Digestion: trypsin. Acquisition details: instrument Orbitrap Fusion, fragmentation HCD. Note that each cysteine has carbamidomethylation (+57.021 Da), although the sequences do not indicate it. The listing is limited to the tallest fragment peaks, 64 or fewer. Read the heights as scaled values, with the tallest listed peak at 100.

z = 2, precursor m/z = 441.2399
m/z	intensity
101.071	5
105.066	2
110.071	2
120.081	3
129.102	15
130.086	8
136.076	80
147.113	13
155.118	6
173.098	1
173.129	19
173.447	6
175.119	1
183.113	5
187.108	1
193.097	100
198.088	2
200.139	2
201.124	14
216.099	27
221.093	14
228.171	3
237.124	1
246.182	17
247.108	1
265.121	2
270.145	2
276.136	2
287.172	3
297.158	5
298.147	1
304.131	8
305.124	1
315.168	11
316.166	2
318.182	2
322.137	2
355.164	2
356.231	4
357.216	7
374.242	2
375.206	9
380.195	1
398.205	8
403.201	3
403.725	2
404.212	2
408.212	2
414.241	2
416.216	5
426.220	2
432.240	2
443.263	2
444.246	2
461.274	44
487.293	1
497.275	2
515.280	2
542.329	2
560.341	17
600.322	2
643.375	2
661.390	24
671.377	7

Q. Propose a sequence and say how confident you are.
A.
  GYTVSQVK [confident]

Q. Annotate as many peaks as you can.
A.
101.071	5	immonium Q
105.066	2	?
110.071	2	?
120.081	3	?
129.102	15	y1-H2O+
130.086	8	y1-NH3+
136.076	80	immonium Y
147.113	13	y1+
155.118	6	?
173.098	1	?
173.129	19	int(TV-CO)
173.447	6	?
175.119	1	?
183.113	5	int(TV-H2O)
187.108	1	int(VS)
193.097	100	a2+
198.088	2	int(SQ-H2O)
200.139	2	?
201.124	14	int(TV)
216.099	27	int(SQ)
221.093	14	b2+
228.171	3	y2-H2O+
237.124	1	int(YT-CO)
246.182	17	y2+
247.108	1	int(YT-H2O)
265.121	2	int(YT)
270.145	2	?
276.136	2	?
287.172	3	?
297.158	5	int(VSQ-H2O)
298.147	1	?
304.131	8	b3-H2O+
305.124	1	?
315.168	11	int(VSQ)
316.166	2	?
318.182	2	?
322.137	2	b3+
355.164	2	?
356.231	4	y3-H2O+
357.216	7	y3-NH3+
374.242	2	y3+
375.206	9	?
380.195	1	?
398.205	8	?
403.201	3	b4-H2O+
403.725	2	y7-H2O++
404.212	2	y7-NH3++
408.212	2	?
414.241	2	?
416.216	5	int(TVSQ)
426.220	2	?
432.240	2	precursor-H2O++
443.263	2	y4-H2O+
444.246	2	y4-NH3+
461.274	44	y4+
487.293	1	?
497.275	2	?
515.280	2	?
542.329	2	y5-H2O+
560.341	17	y5+
600.322	2	?
643.375	2	y6-H2O+
661.390	24	y6+
671.377	7	?